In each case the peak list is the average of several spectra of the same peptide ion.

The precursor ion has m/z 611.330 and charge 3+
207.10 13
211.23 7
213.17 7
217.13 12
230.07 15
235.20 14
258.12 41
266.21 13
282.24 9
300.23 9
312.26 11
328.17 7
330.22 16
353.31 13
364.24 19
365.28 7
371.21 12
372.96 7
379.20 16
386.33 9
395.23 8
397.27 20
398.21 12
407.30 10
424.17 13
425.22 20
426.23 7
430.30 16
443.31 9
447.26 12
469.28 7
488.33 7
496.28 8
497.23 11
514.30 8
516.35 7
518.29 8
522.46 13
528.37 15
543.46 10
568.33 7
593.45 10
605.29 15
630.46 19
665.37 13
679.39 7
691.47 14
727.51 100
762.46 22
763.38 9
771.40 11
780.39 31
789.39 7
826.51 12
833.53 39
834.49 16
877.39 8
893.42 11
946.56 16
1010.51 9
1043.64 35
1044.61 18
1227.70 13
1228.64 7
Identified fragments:
ion	m/z
y2 +L[+6.0201]K	266.21
y4 +YV	528.37
y5 +Y	691.47
y6 +A	762.46
y7 +A	833.53
y8 +L	946.56
y9 +P	1043.64
y9²⁺	522.46
y11 +PS	1227.70
b2 +FS	235.20
b5 +LPC[+57.0215]	605.29
b7 +PS	789.39
b7²⁺	395.23
b2-H2O	217.13
b3-H2O	330.22
b7-H2O	771.40
a2	207.10
y6 isotope	763.38
y7 isotope	834.49
y9 isotope	1044.61
y11 isotope	1228.64
Top candidate: FSLPC[+57.0215]PSPLAAYYVL[+6.0201]K (99%)
Chemical formula: C82[13C]6H132N18O22S | Calculated monoisotopic mass: 1830.9686 Da | From protein: Anthranilate synthase component 1 (trpE, P00895) | Residues: 270-285 | Organism: Escherichia coli

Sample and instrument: Taxon: Escherichia coli. The peptide ions were fragmented by HCD. Fragment masses are of low resolution, good to about 0.5 m/z.